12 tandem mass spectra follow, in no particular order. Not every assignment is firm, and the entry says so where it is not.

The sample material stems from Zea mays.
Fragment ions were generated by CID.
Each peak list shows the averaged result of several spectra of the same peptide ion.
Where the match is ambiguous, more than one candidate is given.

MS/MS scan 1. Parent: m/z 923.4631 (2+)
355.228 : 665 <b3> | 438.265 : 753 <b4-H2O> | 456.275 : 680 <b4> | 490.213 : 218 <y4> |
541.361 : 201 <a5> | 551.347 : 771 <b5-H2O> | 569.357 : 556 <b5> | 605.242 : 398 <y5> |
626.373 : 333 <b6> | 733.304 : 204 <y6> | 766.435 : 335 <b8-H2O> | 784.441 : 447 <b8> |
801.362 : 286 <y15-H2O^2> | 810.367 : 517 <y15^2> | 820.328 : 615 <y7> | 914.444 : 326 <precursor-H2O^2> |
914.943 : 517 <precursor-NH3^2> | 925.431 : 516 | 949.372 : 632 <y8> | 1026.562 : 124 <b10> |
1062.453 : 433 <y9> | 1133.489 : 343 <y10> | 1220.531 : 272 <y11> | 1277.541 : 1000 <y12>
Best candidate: IIQTIGSAIESQDNNDK (0.99)

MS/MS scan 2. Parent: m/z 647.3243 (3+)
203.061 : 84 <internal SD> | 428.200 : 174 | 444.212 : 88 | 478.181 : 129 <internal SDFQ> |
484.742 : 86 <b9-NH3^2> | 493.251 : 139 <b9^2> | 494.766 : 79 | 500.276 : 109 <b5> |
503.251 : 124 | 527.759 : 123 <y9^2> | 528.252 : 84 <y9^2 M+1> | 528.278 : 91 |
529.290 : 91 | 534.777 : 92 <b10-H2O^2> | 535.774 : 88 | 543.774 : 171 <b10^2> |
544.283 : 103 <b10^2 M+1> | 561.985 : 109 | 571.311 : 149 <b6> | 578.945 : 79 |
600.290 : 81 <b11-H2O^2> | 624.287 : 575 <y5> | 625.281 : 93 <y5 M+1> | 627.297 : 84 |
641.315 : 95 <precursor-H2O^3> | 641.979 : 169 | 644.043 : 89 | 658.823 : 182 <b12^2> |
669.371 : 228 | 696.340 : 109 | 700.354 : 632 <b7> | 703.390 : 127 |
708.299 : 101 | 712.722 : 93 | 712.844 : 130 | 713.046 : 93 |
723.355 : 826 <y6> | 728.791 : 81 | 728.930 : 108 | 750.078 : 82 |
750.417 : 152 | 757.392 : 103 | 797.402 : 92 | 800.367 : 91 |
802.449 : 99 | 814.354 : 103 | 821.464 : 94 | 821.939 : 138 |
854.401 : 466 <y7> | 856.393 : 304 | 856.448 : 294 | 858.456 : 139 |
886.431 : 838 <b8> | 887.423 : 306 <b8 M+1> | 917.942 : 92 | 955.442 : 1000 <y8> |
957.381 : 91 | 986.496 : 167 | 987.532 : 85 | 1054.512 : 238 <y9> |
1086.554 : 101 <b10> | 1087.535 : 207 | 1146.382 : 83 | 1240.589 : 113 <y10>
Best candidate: KQATAAEWVTMVSDFQK (0.99)

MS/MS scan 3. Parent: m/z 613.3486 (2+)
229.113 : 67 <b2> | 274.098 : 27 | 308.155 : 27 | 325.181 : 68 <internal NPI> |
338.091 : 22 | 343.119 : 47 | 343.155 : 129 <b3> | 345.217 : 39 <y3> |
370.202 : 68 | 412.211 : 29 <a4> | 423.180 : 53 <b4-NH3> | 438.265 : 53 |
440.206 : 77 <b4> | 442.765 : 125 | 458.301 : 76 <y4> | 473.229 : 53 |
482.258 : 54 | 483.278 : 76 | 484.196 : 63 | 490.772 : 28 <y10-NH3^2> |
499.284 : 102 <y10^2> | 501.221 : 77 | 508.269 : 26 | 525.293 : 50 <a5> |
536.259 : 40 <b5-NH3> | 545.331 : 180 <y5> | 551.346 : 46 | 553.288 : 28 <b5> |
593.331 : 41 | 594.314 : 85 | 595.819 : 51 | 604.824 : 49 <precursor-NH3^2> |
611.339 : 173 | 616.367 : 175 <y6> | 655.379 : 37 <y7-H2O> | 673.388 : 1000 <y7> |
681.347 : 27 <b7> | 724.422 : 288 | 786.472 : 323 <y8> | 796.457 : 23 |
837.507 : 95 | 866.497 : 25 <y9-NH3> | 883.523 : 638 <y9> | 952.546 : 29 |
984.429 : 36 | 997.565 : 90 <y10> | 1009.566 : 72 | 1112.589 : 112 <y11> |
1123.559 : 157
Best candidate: IDNPIGASLIGR (0.99)

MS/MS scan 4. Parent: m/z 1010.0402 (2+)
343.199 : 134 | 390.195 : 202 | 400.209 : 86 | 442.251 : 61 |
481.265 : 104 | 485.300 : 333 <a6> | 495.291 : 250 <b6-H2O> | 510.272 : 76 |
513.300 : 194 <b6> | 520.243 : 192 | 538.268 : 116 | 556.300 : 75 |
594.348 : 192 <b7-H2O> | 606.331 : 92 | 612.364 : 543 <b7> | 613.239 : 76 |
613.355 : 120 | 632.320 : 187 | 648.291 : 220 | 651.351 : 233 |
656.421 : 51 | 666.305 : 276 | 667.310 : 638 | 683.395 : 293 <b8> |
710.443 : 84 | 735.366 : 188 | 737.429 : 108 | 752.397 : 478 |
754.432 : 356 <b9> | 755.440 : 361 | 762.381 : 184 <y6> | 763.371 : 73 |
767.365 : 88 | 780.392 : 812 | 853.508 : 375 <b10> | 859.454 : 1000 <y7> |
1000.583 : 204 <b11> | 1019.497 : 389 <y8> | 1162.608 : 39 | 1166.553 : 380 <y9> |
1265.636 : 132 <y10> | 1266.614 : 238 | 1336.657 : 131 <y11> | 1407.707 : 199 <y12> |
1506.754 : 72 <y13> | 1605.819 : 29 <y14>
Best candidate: LAATGVVAAVFC[+57.0215]PPDLYVR (0.90)

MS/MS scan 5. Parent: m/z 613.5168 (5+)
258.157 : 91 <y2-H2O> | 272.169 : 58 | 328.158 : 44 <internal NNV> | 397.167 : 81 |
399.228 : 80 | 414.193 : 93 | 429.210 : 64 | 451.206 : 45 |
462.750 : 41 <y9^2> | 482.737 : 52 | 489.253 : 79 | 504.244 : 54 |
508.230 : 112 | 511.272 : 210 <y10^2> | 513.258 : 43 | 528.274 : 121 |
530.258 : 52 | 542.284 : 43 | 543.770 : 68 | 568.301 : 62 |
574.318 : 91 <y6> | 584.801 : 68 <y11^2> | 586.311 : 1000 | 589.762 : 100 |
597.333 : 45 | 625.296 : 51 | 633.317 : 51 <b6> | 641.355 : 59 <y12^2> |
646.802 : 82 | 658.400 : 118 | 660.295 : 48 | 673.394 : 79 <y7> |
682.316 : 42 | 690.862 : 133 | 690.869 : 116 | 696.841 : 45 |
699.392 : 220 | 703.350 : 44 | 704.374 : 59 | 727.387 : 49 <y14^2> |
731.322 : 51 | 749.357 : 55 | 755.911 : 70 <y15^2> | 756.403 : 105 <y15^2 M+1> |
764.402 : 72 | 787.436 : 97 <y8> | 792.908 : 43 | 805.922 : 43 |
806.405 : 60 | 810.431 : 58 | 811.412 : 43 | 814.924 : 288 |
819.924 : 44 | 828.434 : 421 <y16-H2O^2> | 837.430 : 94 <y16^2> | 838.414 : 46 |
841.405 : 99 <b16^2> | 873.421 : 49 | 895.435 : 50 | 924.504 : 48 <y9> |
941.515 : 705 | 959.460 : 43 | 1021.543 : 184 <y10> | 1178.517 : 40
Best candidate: IYGIDAVHGHNNVYGATIFPHNVGLGATR (0.90)

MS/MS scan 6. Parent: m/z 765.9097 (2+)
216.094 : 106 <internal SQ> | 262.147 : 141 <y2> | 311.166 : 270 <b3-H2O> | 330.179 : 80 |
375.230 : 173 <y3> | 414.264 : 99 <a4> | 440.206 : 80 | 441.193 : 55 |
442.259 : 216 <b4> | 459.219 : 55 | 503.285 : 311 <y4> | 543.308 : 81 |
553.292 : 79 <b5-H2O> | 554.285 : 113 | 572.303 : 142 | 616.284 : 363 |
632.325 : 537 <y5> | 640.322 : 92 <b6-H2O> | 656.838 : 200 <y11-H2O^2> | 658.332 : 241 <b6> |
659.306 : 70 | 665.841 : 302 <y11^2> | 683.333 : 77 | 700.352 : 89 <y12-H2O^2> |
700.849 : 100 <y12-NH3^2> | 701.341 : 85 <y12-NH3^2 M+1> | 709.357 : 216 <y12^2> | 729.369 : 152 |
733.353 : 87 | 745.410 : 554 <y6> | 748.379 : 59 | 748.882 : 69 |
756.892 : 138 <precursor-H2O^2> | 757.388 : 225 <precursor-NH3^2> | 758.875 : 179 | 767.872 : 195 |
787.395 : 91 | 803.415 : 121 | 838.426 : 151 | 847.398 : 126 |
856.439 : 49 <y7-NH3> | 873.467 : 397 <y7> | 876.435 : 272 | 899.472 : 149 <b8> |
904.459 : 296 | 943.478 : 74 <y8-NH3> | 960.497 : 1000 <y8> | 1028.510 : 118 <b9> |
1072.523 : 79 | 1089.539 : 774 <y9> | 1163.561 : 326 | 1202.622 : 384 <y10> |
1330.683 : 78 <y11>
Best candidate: ISQLESQLEQLSR (0.99)

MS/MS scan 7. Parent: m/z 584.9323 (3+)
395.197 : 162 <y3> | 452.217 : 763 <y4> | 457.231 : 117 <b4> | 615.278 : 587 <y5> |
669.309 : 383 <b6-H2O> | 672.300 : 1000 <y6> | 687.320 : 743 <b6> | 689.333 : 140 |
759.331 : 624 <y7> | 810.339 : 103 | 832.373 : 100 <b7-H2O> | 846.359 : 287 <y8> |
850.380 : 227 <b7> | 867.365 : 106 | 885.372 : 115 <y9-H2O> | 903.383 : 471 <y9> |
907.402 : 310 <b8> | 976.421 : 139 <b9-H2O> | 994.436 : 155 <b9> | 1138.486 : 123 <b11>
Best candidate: KAQEETYGSSGYGYGR (0.99)

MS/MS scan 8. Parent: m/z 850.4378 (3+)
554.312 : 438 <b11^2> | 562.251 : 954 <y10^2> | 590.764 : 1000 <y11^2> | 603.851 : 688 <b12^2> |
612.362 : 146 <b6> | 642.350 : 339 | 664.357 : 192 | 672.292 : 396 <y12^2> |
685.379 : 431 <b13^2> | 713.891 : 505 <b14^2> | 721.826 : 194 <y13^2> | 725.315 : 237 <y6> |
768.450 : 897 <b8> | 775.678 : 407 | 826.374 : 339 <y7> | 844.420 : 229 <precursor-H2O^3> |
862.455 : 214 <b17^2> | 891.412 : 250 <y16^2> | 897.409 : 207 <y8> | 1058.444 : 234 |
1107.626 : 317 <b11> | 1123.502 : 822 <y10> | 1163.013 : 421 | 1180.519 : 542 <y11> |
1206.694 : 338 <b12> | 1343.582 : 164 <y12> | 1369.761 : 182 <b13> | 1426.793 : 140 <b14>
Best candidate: KLGAELGVPIEVYGPEATM[+15.9949]TGIC[+57.0215]K (0.90)

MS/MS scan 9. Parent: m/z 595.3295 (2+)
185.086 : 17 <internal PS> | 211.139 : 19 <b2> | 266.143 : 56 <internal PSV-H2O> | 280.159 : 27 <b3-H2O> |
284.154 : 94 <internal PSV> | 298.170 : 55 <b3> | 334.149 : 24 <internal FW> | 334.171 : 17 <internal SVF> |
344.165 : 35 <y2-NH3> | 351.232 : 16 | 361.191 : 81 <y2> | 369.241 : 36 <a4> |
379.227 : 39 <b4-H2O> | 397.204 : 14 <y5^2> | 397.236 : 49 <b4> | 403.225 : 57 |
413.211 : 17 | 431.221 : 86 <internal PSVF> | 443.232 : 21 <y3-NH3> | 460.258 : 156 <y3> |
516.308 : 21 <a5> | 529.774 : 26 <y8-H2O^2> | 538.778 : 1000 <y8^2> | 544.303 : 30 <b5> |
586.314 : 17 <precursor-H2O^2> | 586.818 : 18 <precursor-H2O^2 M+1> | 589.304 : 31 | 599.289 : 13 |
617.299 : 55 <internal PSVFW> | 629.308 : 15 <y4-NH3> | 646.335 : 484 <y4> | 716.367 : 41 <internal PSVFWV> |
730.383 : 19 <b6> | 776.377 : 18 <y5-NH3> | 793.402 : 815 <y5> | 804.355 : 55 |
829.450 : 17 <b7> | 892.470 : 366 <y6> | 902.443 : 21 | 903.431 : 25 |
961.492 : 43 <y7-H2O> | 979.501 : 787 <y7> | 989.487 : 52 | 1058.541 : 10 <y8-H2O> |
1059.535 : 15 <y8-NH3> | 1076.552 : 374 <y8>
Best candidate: IPSVFWVWR (0.99)

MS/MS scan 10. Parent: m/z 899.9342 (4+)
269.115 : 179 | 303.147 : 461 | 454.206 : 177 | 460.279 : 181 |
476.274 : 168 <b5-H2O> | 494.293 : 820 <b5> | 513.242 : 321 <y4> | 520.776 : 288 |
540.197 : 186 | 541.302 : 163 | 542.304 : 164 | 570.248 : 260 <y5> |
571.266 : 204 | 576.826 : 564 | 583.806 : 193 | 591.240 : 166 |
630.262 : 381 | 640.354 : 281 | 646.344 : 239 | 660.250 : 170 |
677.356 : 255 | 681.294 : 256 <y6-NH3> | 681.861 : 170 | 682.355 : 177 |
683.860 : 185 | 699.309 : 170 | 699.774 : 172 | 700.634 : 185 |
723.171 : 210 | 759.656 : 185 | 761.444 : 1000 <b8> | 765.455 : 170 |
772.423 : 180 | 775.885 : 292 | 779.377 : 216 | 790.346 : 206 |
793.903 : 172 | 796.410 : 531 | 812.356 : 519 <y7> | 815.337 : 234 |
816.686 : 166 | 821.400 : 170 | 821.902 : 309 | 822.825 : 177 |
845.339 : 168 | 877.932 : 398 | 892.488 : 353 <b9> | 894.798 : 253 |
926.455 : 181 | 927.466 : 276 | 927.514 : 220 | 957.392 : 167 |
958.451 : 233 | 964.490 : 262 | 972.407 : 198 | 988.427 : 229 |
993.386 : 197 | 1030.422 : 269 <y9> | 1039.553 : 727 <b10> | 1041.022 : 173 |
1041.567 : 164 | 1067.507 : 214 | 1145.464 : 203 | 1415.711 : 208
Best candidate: IPPSVPGIMFLSGGQSEVEATQNLNAM[+15.9949]NQGPNPW (0.60)

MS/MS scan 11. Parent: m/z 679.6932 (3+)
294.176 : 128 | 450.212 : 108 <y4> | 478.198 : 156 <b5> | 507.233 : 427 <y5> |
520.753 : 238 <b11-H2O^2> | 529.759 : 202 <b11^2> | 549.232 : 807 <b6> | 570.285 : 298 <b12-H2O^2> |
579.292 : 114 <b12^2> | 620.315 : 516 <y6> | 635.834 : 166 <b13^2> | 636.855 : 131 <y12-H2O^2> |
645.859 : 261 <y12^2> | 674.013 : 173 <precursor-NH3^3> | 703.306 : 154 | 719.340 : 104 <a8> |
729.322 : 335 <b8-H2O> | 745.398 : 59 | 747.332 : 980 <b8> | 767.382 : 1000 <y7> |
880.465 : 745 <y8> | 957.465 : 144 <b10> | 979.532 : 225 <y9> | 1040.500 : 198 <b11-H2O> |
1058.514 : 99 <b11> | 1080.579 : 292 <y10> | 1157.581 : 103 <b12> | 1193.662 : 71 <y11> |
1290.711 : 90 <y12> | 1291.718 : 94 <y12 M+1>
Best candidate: HN[+0.9840]GPAAPTPLTVLFLGDTSK (0.99)

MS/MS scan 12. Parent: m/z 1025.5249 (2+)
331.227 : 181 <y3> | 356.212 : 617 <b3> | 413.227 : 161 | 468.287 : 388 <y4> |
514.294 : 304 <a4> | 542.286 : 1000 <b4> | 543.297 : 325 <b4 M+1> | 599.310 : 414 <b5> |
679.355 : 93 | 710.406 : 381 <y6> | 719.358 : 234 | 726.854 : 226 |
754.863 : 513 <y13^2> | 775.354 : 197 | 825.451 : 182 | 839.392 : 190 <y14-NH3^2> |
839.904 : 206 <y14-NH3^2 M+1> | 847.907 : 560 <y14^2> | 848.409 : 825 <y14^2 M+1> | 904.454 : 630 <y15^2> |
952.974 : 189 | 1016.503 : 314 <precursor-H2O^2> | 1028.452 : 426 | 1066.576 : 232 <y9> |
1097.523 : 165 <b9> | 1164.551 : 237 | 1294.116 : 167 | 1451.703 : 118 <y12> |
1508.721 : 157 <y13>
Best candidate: LEIWGPC[+57.0215]QLENEIHIAK (0.99)